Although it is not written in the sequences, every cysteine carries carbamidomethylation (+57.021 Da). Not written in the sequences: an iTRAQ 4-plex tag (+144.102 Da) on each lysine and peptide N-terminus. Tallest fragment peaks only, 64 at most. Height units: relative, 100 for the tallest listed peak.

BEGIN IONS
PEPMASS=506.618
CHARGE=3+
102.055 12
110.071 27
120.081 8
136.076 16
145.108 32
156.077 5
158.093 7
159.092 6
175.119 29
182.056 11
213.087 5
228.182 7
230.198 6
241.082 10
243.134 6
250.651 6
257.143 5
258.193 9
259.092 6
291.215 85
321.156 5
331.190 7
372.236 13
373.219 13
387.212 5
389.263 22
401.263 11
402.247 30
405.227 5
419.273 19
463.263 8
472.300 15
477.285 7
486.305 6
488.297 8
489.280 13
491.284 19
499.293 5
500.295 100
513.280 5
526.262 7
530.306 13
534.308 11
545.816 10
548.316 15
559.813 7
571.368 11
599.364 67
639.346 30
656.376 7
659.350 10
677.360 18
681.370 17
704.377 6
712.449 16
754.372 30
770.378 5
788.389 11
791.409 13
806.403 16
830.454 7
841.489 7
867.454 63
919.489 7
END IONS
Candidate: LNQVLEEEQK
Confidence in the match: confident
Theoretical neutral mass: 1516.8341 Da; Share of listed intensity explained: 53%; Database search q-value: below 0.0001; From protein: Ubiquinone biosynthesis protein COQ9, mitochondrial (Coq9, Q8K1Z0); Neutral mass: 1516.832 Da; Stretches of unproven order: none
What each peak is: b3 (500.295), y1 (291.215), b4 (599.364), intact tag (145.108), y2-NH3 (402.247), y2 (419.273), y4 (677.360), y5 (806.403), b5 (712.449), a3 (472.300), y3 (548.316), b2 (372.236), y3-H2O (530.306), imm. E (102.055), a4 (571.368), y5-H2O (788.389), y2-H2O (401.263), y4-H2O (659.350), int(EE-H2O) (241.082), b1 (258.193), b6 (841.489), y6 (919.489), int(LE) (243.134), int(EE) (259.092), a1 (230.198)

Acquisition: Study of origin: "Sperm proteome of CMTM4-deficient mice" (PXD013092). Organism(s): Mus musculus. Recorded for this sample: material: sperm; itraq mix: Cmtm4 knockout and wild type. For digestion, trypsin was used. Source instrument: Q Exactive.